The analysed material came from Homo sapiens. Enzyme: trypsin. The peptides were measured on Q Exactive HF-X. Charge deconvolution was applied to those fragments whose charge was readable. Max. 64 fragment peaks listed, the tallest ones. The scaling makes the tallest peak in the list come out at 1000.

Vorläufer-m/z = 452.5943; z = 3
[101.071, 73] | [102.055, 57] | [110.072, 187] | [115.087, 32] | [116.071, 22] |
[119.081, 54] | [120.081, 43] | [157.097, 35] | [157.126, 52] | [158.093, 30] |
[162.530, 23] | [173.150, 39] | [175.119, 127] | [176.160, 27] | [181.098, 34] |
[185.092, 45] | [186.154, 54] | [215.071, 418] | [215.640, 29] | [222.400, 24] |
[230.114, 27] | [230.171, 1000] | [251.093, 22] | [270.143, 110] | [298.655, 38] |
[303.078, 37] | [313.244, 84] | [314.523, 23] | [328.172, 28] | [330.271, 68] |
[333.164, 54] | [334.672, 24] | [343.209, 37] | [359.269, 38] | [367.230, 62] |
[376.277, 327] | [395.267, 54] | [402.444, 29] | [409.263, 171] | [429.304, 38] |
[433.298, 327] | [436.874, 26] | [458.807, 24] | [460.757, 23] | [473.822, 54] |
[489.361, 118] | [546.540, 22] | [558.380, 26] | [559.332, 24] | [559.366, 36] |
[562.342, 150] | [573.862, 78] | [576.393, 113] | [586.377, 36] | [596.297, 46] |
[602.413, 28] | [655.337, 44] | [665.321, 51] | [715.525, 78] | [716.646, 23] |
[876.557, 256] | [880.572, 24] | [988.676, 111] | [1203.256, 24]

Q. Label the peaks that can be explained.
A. {"376.277": "y1", "489.361": "y2", "576.393": "y3", "367.230": "b1", "270.143": "b3++", "596.297": "b4", "298.655": "b4++", "558.380": "y3-H2O", "559.366": "y3-NH3", "665.321": "b5-H2O", "333.164": "b5-H2O++", "110.072": "H immonium", "230.171": "tag ion"}

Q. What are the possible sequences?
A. (tmt)-HDGGSPSIK(tmt) (confidence 99%)

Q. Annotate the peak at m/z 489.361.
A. The m/z 489.361 peak is y2, meaning the last 2 residues (IK), charge 1+.

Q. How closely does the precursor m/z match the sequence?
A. 0.0 ppm, based on a calculated m/z of 452.5943.